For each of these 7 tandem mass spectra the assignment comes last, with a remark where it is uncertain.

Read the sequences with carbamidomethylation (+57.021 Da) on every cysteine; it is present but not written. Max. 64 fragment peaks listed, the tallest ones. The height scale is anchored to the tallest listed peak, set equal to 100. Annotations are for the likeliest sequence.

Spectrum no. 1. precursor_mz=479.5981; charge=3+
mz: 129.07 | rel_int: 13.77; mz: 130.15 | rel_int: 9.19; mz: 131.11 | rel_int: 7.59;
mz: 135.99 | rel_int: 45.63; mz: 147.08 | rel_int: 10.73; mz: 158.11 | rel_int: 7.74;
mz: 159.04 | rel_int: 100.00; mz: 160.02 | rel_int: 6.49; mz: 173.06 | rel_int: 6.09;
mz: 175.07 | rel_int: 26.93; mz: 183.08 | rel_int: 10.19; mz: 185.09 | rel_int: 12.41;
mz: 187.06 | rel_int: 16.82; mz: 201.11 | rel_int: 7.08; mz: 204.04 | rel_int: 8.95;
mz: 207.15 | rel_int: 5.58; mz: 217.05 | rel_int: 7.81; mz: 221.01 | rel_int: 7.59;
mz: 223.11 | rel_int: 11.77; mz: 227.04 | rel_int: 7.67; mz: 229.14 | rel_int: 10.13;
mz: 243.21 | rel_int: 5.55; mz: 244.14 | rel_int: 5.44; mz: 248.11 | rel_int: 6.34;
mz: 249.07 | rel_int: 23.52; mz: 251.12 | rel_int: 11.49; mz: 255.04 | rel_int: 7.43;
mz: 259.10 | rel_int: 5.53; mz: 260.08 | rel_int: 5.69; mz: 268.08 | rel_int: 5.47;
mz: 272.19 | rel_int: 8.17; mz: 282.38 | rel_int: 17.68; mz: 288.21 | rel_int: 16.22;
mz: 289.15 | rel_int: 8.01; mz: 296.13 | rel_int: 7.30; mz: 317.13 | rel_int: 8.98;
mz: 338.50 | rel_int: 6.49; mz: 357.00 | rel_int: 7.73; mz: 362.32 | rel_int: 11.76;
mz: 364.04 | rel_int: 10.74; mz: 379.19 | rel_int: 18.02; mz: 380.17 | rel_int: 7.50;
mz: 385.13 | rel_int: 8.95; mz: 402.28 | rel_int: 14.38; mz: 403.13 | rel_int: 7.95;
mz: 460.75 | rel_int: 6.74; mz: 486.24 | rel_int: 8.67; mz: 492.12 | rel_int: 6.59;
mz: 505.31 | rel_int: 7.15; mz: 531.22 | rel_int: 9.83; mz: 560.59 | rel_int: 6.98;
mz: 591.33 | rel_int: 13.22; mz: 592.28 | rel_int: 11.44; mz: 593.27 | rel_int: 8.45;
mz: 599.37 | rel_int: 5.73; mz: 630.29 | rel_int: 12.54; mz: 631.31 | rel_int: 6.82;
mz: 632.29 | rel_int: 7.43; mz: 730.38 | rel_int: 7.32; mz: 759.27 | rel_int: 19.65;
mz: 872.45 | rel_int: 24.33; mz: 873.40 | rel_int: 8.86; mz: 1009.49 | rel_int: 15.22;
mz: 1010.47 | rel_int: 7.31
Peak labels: y1 +R 175.07; y2 +N 289.15; y3 +L 402.28; y4 +E 531.22; y5 +V 630.29; y6 +E 759.27; y7 +L 872.45; y8 +H 1009.49; y8(2+) 505.31; b2 +SV 187.06; y1-NH3 158.11; y3-NH3 385.13; a2 159.04; a3 272.19; y5 isotope 631.31; y7 isotope 873.40; y8 isotope 1010.47
Possible sequences:
1) SVIQHLEVELNR - almost certain
Molecular formula: C62H105N19O20 | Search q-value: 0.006

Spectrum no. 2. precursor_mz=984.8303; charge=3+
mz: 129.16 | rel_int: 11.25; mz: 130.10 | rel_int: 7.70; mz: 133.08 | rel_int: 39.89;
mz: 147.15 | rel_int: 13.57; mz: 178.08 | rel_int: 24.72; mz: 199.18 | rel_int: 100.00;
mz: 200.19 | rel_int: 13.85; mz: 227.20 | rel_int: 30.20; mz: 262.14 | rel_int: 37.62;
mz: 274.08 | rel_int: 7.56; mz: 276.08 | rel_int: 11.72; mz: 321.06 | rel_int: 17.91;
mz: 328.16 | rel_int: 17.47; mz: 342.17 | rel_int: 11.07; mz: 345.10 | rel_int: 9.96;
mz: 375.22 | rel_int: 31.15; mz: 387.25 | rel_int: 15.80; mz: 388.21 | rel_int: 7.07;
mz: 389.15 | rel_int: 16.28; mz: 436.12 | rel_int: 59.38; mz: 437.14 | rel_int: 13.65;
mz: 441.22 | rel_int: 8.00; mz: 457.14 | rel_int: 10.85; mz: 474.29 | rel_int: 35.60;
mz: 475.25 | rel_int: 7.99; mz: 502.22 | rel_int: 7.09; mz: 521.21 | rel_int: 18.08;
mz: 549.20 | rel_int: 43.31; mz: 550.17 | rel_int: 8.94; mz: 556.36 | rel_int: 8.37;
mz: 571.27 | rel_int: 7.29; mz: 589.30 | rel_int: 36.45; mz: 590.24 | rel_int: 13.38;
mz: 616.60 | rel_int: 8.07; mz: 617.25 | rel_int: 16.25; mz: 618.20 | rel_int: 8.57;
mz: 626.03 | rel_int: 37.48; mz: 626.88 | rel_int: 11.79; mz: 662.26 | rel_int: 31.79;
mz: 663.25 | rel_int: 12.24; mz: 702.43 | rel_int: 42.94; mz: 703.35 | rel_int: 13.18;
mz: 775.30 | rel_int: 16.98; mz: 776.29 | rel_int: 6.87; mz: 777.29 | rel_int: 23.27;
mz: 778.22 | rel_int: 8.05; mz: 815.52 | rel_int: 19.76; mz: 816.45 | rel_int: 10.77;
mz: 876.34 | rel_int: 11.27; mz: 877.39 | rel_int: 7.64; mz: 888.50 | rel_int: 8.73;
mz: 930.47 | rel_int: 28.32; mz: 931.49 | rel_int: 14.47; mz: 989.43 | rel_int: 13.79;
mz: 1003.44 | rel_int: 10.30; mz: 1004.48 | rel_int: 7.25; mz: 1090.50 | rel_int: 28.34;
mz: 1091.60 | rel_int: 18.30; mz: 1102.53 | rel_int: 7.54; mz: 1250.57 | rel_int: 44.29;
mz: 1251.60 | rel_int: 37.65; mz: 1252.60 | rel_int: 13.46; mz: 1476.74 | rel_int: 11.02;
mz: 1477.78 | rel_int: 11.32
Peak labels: y1 +K 147.15; y2 +D 262.14; y3 +L 375.22; y11(2+) 617.25; b5 775.30; b18(2+) 1102.53; a1 or y1-H2O 129.16; b5 isotope 776.29
Possible sequences:
1) RWERFVHSENQHLVSPEALDFLDK - about even

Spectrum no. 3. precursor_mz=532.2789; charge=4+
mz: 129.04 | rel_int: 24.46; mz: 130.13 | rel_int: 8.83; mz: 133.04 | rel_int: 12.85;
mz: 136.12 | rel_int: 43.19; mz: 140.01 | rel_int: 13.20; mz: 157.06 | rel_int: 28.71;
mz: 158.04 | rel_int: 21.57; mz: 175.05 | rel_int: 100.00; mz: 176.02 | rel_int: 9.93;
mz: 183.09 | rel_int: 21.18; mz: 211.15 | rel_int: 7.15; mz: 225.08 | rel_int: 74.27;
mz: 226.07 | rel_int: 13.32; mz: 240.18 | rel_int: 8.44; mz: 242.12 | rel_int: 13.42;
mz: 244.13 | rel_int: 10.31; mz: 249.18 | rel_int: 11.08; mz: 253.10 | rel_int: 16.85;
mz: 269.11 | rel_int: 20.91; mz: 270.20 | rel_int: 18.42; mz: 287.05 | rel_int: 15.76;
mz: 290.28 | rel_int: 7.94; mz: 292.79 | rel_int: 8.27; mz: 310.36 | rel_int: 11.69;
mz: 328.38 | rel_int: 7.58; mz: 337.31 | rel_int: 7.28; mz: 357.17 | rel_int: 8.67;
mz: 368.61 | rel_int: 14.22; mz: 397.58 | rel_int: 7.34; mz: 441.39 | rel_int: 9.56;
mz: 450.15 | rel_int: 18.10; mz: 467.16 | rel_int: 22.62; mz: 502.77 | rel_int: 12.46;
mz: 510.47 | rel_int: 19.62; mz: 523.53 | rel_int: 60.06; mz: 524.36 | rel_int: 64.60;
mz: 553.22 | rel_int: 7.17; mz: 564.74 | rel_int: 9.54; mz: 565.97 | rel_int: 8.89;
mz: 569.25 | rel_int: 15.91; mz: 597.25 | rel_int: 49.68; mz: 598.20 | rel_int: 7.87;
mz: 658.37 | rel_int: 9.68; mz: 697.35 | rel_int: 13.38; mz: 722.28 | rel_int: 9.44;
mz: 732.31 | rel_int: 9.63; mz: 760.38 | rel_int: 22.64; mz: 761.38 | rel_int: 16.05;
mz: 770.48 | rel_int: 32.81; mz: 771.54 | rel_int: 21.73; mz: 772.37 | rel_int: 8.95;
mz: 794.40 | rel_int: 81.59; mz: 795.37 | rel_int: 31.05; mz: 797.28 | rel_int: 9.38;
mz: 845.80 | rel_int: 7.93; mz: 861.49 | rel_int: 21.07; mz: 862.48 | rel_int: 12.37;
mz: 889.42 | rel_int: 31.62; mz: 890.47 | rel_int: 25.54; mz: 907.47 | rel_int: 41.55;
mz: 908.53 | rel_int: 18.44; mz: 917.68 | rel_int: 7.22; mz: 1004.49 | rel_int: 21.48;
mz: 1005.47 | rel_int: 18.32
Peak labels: none made
Possible sequences: unassigned

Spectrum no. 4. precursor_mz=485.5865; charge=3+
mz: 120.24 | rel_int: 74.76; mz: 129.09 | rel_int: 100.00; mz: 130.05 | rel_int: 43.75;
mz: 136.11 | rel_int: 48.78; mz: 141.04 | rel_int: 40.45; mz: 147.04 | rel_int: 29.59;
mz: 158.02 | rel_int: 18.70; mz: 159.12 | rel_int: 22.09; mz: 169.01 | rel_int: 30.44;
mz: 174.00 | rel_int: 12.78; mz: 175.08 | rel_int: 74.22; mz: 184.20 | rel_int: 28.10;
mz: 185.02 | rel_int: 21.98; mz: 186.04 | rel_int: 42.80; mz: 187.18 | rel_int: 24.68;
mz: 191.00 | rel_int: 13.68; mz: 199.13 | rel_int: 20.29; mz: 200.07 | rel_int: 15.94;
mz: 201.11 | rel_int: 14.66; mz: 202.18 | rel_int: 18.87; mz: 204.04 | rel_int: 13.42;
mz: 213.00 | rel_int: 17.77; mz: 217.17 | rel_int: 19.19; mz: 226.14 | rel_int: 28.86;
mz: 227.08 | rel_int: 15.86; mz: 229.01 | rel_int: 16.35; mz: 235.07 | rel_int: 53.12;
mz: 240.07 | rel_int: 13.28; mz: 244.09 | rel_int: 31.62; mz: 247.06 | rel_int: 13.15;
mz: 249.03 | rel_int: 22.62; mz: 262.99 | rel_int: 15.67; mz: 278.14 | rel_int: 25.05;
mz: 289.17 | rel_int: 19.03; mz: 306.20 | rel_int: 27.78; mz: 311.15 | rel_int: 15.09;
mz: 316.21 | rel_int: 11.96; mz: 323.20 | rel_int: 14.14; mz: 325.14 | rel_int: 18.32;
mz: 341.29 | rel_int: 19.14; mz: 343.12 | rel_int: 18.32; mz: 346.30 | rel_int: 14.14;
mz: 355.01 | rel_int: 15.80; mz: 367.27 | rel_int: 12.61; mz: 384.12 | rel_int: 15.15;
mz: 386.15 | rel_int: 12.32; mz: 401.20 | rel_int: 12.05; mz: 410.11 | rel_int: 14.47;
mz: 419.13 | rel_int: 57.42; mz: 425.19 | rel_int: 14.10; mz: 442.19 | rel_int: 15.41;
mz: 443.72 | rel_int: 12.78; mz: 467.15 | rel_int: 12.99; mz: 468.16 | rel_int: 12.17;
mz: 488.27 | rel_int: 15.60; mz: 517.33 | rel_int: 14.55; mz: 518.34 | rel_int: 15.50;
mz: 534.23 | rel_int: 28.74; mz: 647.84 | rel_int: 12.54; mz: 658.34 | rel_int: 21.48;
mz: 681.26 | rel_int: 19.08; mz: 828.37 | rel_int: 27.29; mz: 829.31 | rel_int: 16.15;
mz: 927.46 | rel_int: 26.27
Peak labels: y1 +R 175.08; y2 +M 306.20; y3 +L 419.13; y4 +D 534.23; y5 +F 681.26; y5(2+) 341.29; y6 +F 828.37; y7 +V 927.46; b2 +AN 186.04; y3-H2O 401.20; b2-NH3 169.01; a2 or y1-NH3 158.02; imm. F 120.24; y6 isotope 829.31
Possible sequences:
1) ANVDKVFFDLMR - almost certain
Molecular formula: C66H103N17O18S | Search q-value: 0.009

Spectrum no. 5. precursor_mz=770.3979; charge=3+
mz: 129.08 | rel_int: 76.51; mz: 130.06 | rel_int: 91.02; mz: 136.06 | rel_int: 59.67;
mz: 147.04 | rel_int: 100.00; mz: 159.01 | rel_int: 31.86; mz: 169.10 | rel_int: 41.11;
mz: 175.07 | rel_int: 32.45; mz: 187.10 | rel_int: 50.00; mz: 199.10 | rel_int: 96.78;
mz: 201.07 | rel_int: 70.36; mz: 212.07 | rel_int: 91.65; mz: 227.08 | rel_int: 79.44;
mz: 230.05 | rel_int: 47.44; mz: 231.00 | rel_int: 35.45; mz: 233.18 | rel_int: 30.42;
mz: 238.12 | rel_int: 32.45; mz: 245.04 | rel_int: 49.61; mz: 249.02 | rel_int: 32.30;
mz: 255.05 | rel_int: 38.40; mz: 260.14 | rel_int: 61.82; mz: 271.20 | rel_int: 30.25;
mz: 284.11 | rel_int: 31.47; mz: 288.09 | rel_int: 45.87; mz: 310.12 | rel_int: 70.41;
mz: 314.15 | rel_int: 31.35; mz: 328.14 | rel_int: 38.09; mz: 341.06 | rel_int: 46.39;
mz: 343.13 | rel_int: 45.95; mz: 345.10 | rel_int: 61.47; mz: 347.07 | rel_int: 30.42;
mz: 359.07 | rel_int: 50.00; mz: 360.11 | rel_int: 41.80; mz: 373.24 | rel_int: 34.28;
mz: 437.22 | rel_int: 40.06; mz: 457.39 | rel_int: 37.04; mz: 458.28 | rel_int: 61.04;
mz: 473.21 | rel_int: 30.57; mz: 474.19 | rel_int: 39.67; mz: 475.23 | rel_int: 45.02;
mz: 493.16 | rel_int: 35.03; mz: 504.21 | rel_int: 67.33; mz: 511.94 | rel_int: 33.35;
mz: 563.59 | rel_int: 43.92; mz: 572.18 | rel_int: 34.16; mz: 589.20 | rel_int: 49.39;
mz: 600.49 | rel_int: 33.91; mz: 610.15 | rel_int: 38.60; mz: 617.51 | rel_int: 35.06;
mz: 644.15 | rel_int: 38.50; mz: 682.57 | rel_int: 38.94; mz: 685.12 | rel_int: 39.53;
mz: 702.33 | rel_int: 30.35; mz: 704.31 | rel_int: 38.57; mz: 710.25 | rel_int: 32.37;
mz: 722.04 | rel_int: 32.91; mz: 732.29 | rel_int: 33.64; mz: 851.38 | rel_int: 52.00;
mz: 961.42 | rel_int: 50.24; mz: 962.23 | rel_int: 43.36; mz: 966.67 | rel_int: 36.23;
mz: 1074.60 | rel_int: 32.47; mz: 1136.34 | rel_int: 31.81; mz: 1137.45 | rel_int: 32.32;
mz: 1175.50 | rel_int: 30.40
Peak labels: none made
Possible sequences: no reliable match

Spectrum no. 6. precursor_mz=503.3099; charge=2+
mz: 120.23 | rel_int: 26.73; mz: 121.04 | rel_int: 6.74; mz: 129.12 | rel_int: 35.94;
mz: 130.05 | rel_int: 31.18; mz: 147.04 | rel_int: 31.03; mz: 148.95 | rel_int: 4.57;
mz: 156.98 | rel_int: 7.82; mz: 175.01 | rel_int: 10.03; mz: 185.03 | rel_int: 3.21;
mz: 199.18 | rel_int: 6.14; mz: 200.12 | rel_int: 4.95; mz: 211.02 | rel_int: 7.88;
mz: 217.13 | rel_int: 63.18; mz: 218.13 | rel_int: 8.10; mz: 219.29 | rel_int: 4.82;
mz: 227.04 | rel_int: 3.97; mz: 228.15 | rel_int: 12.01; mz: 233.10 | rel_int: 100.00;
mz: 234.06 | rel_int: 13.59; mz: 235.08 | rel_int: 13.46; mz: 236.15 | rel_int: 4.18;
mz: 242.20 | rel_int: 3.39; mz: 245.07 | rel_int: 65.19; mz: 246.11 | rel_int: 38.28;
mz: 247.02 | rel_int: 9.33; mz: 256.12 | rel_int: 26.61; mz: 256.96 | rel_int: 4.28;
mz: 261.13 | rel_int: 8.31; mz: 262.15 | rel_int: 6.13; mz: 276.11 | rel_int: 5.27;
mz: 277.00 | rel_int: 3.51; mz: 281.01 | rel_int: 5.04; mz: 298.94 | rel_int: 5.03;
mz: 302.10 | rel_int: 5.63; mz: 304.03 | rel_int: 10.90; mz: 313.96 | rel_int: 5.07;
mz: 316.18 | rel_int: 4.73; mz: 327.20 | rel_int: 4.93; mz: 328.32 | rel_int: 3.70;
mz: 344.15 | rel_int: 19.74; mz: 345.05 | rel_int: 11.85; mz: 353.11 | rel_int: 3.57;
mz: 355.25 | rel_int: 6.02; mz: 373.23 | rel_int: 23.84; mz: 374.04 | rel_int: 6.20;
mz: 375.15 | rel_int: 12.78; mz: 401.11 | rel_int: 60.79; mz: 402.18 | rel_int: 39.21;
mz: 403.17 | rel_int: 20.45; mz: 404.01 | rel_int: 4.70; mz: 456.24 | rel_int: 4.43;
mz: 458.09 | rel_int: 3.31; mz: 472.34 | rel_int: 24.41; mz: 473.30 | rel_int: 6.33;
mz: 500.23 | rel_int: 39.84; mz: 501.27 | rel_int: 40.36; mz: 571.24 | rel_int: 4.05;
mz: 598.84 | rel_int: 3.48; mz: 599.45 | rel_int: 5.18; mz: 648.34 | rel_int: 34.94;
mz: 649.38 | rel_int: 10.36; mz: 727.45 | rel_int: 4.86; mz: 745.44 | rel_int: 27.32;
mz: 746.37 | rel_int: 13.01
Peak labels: y1 +K 147.04; y4 +GVV 402.18; y5 +V 501.27; y6 +F 648.34; y7 +P 745.44; y7(2+) 373.23; b2 +FI 261.13; y1-H2O 129.12; y2-H2O 228.15; y3-H2O 327.20; a2 233.10; y6 isotope 649.38; y7 isotope 746.37
Possible sequences:
1) FIPFVGVVK - almost certain
Molecular formula: C52H80N10O10 | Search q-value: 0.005

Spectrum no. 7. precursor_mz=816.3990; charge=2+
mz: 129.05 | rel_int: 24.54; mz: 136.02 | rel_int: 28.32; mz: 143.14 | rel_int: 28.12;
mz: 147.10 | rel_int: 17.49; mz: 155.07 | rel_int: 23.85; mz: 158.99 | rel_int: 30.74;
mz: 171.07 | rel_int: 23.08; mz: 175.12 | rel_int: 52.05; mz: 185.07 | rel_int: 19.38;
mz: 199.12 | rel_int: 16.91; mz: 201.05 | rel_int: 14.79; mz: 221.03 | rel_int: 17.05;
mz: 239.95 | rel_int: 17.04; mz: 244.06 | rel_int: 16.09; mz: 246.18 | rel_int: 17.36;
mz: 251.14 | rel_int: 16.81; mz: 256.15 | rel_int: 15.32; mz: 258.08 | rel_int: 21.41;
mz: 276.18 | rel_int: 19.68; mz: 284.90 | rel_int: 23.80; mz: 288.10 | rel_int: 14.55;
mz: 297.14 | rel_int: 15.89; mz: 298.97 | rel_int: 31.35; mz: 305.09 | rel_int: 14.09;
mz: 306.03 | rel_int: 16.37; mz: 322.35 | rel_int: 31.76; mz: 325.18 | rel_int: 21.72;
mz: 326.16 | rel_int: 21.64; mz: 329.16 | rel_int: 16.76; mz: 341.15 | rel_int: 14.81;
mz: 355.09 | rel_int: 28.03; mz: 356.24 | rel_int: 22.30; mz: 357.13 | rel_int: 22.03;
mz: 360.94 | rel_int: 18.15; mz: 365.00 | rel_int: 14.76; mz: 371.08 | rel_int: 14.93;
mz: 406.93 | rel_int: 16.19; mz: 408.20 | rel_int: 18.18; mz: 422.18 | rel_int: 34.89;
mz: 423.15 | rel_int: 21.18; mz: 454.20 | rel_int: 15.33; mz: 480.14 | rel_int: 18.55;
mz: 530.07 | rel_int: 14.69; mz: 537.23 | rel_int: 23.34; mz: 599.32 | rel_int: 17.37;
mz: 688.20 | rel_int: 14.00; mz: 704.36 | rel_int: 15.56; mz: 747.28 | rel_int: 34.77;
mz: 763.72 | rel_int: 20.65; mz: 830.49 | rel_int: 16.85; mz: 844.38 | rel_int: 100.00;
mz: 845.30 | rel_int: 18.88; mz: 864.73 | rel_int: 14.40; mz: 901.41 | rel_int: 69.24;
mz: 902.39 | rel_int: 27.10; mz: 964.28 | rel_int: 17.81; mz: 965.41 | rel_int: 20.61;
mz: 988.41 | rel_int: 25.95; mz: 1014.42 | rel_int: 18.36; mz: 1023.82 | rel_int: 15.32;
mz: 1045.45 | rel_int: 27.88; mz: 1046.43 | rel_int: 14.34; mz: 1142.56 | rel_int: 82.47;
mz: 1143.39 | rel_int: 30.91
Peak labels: y1 +K 147.10; y4 +SST 422.18; y5 +D 537.23; y7 +PL 747.28; y8 +P 844.38; y9 +G 901.41; y10 +L 1014.42; b2 +AV 171.07; b3 +S 258.08; b4 +A 329.16; y1-H2O 129.05; a2 143.14; y8 isotope 845.30; y9 isotope 902.39
Possible sequences:
1) AVSAECLGPPLDSSTK - almost certain
Molecular formula: C68H114N18O26S | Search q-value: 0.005

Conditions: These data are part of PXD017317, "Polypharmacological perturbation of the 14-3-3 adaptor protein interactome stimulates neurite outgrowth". Species of origin: Rattus norvegicus. Digestion of the proteins employed trypsin. Spectra were acquired on Orbitrap Fusion. Fragment m/z values are accurate only to about 0.5.